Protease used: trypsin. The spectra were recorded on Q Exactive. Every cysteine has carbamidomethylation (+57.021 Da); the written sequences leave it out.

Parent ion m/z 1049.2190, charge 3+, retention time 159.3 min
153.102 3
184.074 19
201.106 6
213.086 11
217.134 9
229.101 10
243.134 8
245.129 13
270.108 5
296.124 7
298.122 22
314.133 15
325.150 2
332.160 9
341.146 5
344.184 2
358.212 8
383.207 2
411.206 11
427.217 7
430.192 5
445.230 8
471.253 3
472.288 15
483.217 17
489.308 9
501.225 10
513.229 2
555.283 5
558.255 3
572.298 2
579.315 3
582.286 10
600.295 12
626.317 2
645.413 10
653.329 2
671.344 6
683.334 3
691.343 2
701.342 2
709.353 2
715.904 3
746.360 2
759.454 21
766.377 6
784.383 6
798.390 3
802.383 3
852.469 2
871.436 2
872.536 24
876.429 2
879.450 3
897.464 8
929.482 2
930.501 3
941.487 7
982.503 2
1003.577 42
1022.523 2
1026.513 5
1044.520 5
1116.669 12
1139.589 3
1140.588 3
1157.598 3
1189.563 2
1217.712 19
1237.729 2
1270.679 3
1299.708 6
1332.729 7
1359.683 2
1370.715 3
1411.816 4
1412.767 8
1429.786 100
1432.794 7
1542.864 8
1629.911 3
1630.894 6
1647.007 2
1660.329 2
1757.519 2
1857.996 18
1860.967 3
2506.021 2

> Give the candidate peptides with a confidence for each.
GTEAAAVTTIEIMPMSLPDTIMLNRPFLL
Confidence in the match: very high, 99%
Could also be: none

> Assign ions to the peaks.
489.308: y4 | 645.413: y5 | 759.454: y6 | 872.536: y7 | 1003.577: y8 | 1116.669: y9 | 1217.712: y10 | 1332.729: y11 | 1429.786: y12 | 1542.864: y13 | 1629.911: y14 | 1857.996: y16 | 430.192: b5 | 501.225: b6 | 600.295: b7 | 701.342: b8 | 802.383: b9 | 1044.520: b11 | 1157.598: b12 | 1412.767: y12-NH3 | 270.108: b3-H2O | 341.146: b4-H2O | 483.217: b6-H2O | 582.286: b7-H2O | 683.334: b8-H2O | 784.383: b9-H2O | 897.464: b10-H2O | 1026.513: b11-H2O | 1139.589: b12-H2O | 201.106: MP-CO internal | 213.086: PD internal | 217.134: PF-CO internal | 229.101: MP internal | 243.134: IE internal | 245.129: PF internal | 296.124: PDT-H2O internal | 314.133: PDT internal | 344.184: TIE internal | 358.212: PFL internal | 427.217: LPDT internal | 445.230: TTIE internal | 671.344: PDTIML internal | 1140.588: b12-H2O iso1

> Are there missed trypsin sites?
None were missed.